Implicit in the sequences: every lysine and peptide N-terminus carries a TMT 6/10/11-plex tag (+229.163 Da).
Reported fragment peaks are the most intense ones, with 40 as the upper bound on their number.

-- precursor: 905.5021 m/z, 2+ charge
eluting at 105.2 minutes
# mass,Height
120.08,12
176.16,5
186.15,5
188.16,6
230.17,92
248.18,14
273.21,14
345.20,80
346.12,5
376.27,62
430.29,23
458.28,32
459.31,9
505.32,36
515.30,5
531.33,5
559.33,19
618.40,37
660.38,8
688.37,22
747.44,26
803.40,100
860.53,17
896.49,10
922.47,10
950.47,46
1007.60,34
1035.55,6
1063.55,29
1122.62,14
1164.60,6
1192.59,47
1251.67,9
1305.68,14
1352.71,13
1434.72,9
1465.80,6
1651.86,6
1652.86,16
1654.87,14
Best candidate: DITEDFLEIEK [99%]
Calculated monoisotopic mass: 1808.9813 Da; Precursor error: +4.6 ppm; Matched intensity: 90%; From protein: Ankyrin 2, isoform U (Ank2, M9MRX4); Residues: 1711-1721; Organism: Drosophila melanogaster; Measured neutral mass: 1808.990 Da
Peak labels:
803.40,b5
230.17,whole tag
345.20,b1
376.27,y1
1192.59,b8
950.47,b6
618.40,y3
505.32,y2
1007.60,y6
458.28,b2
1063.55,b7
747.44,y4
430.29,a2
688.37,b4
559.33,b3
860.53,y5
1305.68,b9
1122.62,y7
1352.71,y9
120.08,F immonium
922.47,a6
896.49,precursor-H2O^2
1251.67,y8
1434.72,b10
660.38,a4
1164.60,a8
1465.80,y10
1035.55,a7
531.33,a3
346.12,internal TED

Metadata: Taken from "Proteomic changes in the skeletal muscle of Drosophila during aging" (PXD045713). The sample was prepared from Drosophila melanogaster. Experimental condition: run type: fraction series; strain: w1118; material: thorax (skeletal muscle), male; mixed conditions: age 1 week and 8 weeks; fraction: 6. The proteins were cleaved with trypsin. Note that the data were acquired on Orbitrap Fusion with HCD fragmentation.